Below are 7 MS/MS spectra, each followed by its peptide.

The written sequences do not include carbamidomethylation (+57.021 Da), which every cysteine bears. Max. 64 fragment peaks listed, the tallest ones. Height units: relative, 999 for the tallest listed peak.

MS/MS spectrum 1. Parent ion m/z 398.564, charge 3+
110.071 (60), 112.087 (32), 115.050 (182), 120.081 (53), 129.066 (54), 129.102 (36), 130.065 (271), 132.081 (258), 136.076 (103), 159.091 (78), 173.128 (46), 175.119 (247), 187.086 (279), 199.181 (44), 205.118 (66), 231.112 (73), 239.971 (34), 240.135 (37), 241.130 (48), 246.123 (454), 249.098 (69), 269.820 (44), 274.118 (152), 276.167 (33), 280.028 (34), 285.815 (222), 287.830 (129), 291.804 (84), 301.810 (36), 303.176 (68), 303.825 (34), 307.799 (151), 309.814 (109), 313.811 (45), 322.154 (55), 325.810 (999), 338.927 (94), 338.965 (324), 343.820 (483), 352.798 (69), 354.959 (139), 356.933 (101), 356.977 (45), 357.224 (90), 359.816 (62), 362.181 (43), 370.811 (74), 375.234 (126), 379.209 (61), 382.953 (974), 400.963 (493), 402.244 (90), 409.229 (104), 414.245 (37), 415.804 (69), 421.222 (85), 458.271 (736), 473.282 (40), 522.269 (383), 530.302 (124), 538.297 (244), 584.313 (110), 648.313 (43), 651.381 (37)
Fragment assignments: 175.12 -> y(1) +R; 303.18 -> y(2) +Q; 402.24 -> y(3) +V; 473.28 -> y(4) +A; 530.30 -> y(5) +G; 379.21 -> b(3) +QHL; 584.31 -> y(6)-NH3; 249.10 -> b(2)-NH3; 362.18 -> b(3)-NH3; 110.07 -> H immonium; 112.09 -> R-NH3 immonium
Match: QHLLTAGAVQR
ID confidence: 90%
Mods: none | Chemical formula: C51H88N18O15 | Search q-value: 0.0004

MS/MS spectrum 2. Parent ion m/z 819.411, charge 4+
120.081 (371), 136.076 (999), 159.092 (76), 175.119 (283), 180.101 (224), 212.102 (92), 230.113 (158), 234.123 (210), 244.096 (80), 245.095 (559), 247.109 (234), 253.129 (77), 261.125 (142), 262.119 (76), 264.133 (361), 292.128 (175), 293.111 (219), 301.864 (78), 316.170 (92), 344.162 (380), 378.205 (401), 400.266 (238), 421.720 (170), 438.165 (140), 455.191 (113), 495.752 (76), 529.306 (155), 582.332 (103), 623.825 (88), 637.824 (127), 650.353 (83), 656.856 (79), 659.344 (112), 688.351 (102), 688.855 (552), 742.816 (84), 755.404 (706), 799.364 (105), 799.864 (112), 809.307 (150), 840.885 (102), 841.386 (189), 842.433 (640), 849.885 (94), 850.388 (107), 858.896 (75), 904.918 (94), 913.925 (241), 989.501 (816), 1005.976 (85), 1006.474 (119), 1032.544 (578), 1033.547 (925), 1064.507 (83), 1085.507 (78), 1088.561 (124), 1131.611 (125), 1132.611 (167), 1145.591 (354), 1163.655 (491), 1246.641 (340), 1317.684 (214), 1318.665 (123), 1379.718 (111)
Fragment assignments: 175.12 -> y(1) +R; 400.27 -> y(3) +PK; 529.31 -> y(4) +E; 755.40 -> y(6) +PE; 378.21 -> y(6)(2+); 842.43 -> y(7) +S; 421.72 -> y(7)(2+); 989.50 -> y(8) +F; 1088.56 -> y(9) +V; 1145.59 -> y(10) +G; 1246.64 -> y(11) +T; 623.83 -> y(11)(2+); 1317.68 -> y(12) +A; 659.34 -> y(12)(2+); 292.13 -> b(2) +QY; 455.19 -> b(3) +Y; 858.90 -> b(14)(2+); 438.17 -> b(3)-NH3; 809.31 -> b(6)-H2O; 742.82 -> b(12)-H2O(2+); 799.36 -> b(13)-H2O(2+); 799.86 -> b(13)-NH3(2+); 849.89 -> b(14)-H2O(2+); 850.39 -> b(14)-NH3(2+); 913.93 -> b(15)-H2O(2+); 1005.98 -> b(17)-H2O(2+); 1006.47 -> b(17)-NH3(2+); 1085.51 -> b(19)-NH3(2+); 264.13 -> a(2); 212.10 -> TQ-H2O internal; 230.11 -> TQ internal; 293.11 -> YE internal; 120.08 -> F immonium; 136.08 -> Y immonium
Match: QYYEQDPELHQALTQIATGVFSPEEPKR
ID confidence: 90%
Mods: none | Chemical formula: C146H220N38O48 | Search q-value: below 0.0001

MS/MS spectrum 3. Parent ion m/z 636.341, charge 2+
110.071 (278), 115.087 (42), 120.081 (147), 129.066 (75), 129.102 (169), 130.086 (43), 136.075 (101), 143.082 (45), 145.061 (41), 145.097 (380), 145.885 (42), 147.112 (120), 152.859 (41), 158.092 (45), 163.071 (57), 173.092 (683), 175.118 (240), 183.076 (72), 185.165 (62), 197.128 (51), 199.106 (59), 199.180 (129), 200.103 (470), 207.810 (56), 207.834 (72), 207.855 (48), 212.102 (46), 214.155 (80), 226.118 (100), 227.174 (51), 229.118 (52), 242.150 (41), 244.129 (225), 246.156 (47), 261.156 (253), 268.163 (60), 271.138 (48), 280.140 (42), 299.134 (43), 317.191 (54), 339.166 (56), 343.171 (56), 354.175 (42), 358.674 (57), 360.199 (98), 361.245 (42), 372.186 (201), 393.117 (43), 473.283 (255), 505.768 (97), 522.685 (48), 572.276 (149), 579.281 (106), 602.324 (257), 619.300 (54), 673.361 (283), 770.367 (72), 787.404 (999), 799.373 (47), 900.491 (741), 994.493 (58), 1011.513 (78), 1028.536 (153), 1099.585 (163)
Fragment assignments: 175.12 -> y(1) +R; 246.16 -> y(2) +A; 360.20 -> y(3) +N; 473.28 -> y(4) +I; 602.32 -> y(5) +E; 673.36 -> y(6) +A; 787.40 -> y(7) +N; 900.49 -> y(8) +I; 1028.54 -> y(9) +Q; 1099.59 -> y(10) +A; 173.09 -> b(2) +TA; 244.13 -> b(3) +A; 372.19 -> b(4) +Q; 158.09 -> y(1)-NH3; 343.17 -> y(3)-NH3; 1011.51 -> y(9)-NH3; 505.77 -> y(9)-H2O(2+); 226.12 -> b(3)-H2O; 354.18 -> b(4)-H2O; 145.10 -> a(2); 115.09 -> AA-CO internal; 143.08 -> AA internal; 200.10 -> AQ internal; 214.16 -> QI-CO internal; 242.15 -> QI internal; 271.14 -> AAQ internal
Match: TAAQINAEINAR
ID confidence: 99%
Mods: none | Chemical formula: C52H90N18O19 | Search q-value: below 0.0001

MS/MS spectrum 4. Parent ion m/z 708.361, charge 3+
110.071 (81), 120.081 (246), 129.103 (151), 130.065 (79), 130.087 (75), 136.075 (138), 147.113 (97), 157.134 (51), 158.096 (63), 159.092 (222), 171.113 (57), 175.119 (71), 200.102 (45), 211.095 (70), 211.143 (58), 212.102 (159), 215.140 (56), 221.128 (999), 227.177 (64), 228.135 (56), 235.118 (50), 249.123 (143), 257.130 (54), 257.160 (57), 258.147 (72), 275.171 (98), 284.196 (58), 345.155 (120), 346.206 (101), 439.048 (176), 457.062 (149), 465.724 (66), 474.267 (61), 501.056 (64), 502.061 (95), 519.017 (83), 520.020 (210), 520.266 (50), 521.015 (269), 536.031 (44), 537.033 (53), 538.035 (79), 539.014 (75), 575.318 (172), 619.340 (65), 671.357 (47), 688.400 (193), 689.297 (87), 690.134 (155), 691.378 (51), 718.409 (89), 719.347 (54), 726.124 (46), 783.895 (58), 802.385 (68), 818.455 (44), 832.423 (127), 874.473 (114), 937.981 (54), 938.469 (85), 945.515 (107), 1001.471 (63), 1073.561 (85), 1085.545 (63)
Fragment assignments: 147.11 -> y(1) +K; 275.17 -> y(2) +Q; 346.21 -> y(3) +A; 474.27 -> y(4) +Q; 575.32 -> y(5) +T; 688.40 -> y(6) +L; 874.47 -> y(7) +W; 945.52 -> y(8) +A; 1073.56 -> y(9) +Q; 783.90 -> y(13)(2+); 832.42 -> y(14)(2+) +P; 937.98 -> y(16)(2+) +PN; 249.12 -> b(2) +TF; 129.10 -> y(1)-H2O; 130.09 -> y(1)-NH3; 257.16 -> y(2)-H2O; 258.15 -> y(2)-NH3; 221.13 -> a(2); 200.10 -> QA internal; 212.10 -> PN internal; 215.14 -> LT internal; 235.12 -> PH internal; 689.30 -> PNPHNE internal; 719.35 -> PHNEIQ internal; 110.07 -> H immonium; 120.08 -> F immonium; 159.09 -> W immonium
Match: TFPNPHNEIQAWLTQAQK
ID confidence: 99%
Mods: none | Chemical formula: C96H143N27O28 | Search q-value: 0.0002

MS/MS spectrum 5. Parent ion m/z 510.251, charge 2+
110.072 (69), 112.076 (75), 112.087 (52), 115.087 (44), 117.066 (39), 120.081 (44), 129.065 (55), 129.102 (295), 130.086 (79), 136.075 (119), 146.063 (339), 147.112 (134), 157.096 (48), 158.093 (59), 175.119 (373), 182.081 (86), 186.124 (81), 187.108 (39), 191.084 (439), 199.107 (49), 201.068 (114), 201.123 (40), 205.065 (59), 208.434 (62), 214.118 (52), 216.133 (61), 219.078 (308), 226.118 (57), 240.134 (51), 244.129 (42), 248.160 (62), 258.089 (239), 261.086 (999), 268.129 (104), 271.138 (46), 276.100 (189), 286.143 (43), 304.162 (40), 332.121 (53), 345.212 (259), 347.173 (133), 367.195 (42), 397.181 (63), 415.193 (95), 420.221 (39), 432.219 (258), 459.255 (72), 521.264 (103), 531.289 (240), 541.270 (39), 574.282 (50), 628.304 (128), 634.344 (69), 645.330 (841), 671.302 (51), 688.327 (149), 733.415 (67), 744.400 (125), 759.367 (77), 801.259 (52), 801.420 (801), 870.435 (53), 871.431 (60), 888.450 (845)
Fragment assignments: 175.12 -> y(1) +R; 304.16 -> y(2) +E; 432.22 -> y(3) +Q; 531.29 -> y(4) +V; 645.33 -> y(5) +N; 744.40 -> y(6) +V; 801.42 -> y(7) +G; 888.45 -> y(8) +S; 219.08 -> b(2) +MS; 276.10 -> b(3) +G; 158.09 -> y(1)-NH3; 415.19 -> y(3)-NH3; 628.30 -> y(5)-NH3; 870.44 -> y(8)-H2O; 871.43 -> y(8)-NH3; 201.07 -> b(2)-H2O; 258.09 -> b(3)-H2O; 191.08 -> a(2); 129.10 -> GV-CO internal; 157.10 -> GV internal; 186.12 -> VN-CO internal; 214.12 -> VN internal; 226.12 -> SGV-H2O internal; 244.13 -> SGV internal; 271.14 -> GVN internal; 112.09 -> R-NH3 immonium
Match: MSGVNVQER
ID confidence: 99%
Mods: none | Chemical formula: C40H70N14O15S | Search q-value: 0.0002

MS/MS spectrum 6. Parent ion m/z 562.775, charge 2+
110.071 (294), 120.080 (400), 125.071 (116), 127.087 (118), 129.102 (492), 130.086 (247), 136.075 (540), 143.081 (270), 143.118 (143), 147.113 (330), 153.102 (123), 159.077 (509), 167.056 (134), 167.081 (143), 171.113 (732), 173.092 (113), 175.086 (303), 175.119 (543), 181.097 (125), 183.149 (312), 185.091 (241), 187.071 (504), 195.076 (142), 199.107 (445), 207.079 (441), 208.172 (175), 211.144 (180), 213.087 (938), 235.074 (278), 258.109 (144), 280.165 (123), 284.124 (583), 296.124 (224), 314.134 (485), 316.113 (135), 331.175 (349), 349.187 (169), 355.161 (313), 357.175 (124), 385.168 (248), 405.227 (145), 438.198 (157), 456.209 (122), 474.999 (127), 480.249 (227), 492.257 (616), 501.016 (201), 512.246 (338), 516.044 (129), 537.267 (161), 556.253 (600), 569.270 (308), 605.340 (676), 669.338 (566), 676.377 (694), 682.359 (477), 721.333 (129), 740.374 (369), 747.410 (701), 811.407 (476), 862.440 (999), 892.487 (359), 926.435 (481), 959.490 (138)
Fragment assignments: 175.12 -> y(1) +R; 556.25 -> y(4) +SFM[Oxidation]; 669.34 -> y(5) +L; 740.37 -> y(6) +A; 811.41 -> y(7) +A; 926.44 -> y(8) +D; 512.25 -> y(9)(2+) +P; 199.11 -> b(2) +TP; 314.13 -> b(3) +D; 385.17 -> b(4) +A; 456.21 -> b(5) +A; 492.26 -> y(4)-CH4SO; 605.34 -> y(5)-CH4SO; 676.38 -> y(6)-CH4SO; 747.41 -> y(7)-CH4SO; 862.44 -> y(8)-CH4SO; 959.49 -> y(9)-CH4SO; 480.25 -> y(9)-CH4SO(2+); 181.10 -> b(2)-H2O; 296.12 -> b(3)-H2O; 438.20 -> b(5)-H2O; 171.11 -> a(2); 357.18 -> a(4); 258.11 -> DAA internal; 284.12 -> PDA internal; 355.16 -> PDAA internal; 120.08 -> F immonium
Match: TPDAALSFM[Oxidation]R
ID confidence: 99%
Mods: oxidation on M9 | Chemical formula: C48H77N13O16S | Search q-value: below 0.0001

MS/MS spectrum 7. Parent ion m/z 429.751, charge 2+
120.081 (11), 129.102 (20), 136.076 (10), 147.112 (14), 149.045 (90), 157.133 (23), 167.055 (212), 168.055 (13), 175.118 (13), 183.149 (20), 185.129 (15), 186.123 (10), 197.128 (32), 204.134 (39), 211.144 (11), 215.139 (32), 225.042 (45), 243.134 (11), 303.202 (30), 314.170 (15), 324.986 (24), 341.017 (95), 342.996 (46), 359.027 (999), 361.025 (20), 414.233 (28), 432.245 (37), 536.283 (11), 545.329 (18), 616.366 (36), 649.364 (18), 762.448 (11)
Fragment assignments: 147.11 -> y(1) +K; 204.13 -> y(2) +G; 303.20 -> y(3) +V; 432.25 -> y(4) +E; 545.33 -> y(5) +I; 616.37 -> y(6) +A; 243.13 -> b(2) +EL; 314.17 -> b(3) +A; 129.10 -> y(1)-H2O; 186.12 -> y(2)-H2O; 414.23 -> y(4)-H2O; 215.14 -> a(2)
Match: ELAIEVGK
ID confidence: 90%
Mods: none | Chemical formula: C38H67N9O13 | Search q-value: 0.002

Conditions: Enzymatic digestion was performed using trypsin. Instrument = Q Exactive; fragmentation = HCD.